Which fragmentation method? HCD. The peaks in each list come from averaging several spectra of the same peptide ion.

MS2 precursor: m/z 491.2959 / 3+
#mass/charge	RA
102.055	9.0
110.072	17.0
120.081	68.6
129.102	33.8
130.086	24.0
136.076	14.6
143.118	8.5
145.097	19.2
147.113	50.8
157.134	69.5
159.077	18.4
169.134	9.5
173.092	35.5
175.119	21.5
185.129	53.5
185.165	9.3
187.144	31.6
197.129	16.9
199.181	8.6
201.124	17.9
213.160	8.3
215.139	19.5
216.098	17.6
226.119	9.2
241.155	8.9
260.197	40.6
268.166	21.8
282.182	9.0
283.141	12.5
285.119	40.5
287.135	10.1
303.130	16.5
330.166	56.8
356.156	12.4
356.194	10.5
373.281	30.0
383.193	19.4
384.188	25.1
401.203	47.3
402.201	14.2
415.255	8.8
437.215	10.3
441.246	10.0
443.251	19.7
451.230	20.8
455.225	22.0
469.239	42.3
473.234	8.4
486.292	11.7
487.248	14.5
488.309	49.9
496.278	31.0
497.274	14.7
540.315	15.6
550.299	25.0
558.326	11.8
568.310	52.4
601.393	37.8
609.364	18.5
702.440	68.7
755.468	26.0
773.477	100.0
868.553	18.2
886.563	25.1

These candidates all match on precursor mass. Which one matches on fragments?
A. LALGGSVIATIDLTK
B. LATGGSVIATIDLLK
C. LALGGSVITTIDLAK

LATGGSVIATIDLLK (B).

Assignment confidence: confident
Peak assignments: 773.477 y7 | 157.134 a2 | 702.440 y6 | 330.166 internal TID | 185.129 b2 | 568.310 b7-18 | 147.113 y1 | 488.309 y4 | 401.203 internal ATID | 469.239 b6-18 | 260.197 y2 | 601.393 y5 | 173.092 internal AT | 129.102 y1-18 | 187.144 y3^2+ | 373.281 y3 | 755.468 y7-18 | 886.563 y8 | 130.086 y1-17 | 268.166 b3-18 | 443.251 internal TIDL | 215.139 internal TI | 145.097 internal AT-28 | 159.077 internal TG | 868.553 y8-18 | 216.098 internal TGG | 197.129 internal TI-18 | 303.130 internal TGGS | 487.248 b6 | 402.201 internal ATID isotope | 287.135 internal ATGG | 185.165 internal VI-28 | 213.160 internal VI